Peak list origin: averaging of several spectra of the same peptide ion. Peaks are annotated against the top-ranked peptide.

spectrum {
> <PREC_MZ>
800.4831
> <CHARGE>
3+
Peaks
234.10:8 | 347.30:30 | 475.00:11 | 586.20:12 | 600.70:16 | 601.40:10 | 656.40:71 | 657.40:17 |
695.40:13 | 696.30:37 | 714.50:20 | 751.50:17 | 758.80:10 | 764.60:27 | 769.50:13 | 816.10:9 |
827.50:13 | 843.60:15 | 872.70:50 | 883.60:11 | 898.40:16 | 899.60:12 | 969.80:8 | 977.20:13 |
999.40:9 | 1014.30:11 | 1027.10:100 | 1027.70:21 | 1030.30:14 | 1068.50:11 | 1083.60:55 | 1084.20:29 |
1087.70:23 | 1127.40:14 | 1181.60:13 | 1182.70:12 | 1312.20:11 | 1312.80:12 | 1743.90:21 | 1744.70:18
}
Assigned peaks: y2 234.10, y3 347.30, y11++ or b12++ 600.70, b6 601.40, y6 656.40, b7-H2O 696.30, b7 714.50, y14++ or y7-H2O 751.50, b15++ 758.80, y7 769.50, b16++ 816.10, b8 827.50, y16++ 843.60, b17++ 872.70, y8 883.60, b9 898.40, b10 999.40, y19-H2O++ 1014.30, b20++ 1027.10, y9 1030.30, b21++ 1083.60, y10 1087.70, b22++ 1127.40, b12-H2O 1181.60, b13 1312.80, b17 1743.90
Peptide call: IGAIFVILATSLIGM[Oxidation]NLPLVLSK
Confidence: firm
Modified residues: oxidation on M15; Calculated mass: 2398.4273 Da; Explained intensity: 74%; Protein: Zinc-regulated transporter 1 (zrt1, O94639); Location: 64-86

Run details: Sample source (organism): Schizosaccharomyces pombe. Precursors were fragmented using CID. Fragment m/z values are accurate only to about 0.5.